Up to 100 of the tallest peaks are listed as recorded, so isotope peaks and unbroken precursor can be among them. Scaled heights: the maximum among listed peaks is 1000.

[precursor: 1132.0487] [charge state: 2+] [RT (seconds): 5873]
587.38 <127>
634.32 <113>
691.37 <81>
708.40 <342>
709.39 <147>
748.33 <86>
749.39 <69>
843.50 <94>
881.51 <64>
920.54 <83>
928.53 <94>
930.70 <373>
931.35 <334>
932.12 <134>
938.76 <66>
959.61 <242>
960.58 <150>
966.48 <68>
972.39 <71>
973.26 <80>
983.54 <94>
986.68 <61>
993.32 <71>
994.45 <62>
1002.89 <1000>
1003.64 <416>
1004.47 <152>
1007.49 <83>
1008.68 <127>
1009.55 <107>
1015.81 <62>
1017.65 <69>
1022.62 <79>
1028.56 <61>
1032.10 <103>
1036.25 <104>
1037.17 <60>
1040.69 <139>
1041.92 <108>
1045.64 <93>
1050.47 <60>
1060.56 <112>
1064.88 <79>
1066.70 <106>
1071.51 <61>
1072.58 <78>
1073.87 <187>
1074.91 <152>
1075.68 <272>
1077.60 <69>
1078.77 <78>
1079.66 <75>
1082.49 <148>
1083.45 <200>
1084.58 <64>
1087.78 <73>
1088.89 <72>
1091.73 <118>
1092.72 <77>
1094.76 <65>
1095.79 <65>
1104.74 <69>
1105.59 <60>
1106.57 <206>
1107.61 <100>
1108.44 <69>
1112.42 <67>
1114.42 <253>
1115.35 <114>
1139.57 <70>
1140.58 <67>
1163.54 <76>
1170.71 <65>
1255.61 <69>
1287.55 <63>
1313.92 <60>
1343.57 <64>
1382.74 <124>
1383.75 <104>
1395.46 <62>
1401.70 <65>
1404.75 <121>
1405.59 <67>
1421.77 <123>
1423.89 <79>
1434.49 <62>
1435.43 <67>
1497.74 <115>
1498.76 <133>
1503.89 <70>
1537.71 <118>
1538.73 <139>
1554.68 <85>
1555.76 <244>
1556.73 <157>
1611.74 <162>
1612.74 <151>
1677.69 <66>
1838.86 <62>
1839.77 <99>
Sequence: GGPGGVGGLGGPGGFGPGGYPGGIHEV, 90%
Elemental formula: C101H147N29O31
Matched intensity: 24%
Cleavages seen: 9 of 26
Stretches of unproven order: G1-V6, G7-L9, P12-G13, G14-F15, P17-G18, G19-Y20, P21-V27
Peak annotations:
634.32 b9-H2O+
691.37 b10-H2O+
708.40 y7+
709.39 b10+
748.33 b11-H2O+
920.54 b13+
928.53 y9+
1082.49 y11+
1106.57 b15-H2O+
1107.61 b15-H2O+ isotope
1139.57 y12+
1163.54 b16-H2O+
1343.57 y14+
1497.74 y16+
1498.76 y16+ isotope
1537.71 b20-H2O+
1554.68 y17+
1555.76 b20+
1556.73 b20+ isotope
1611.74 y18+
1612.74 y18+ isotope
1838.86 y21+

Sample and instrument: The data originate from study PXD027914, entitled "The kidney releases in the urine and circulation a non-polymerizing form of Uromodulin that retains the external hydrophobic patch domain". Sample organism: Homo sapiens. Sample details: method: Orbitrap Fusion Lumos, chymotrypsin digest, CID. The protease here was chymotrypsin. For these spectra the fragmentation method was CID. Low-resolution MS/MS; allow 0.5 m/z on fragment masses.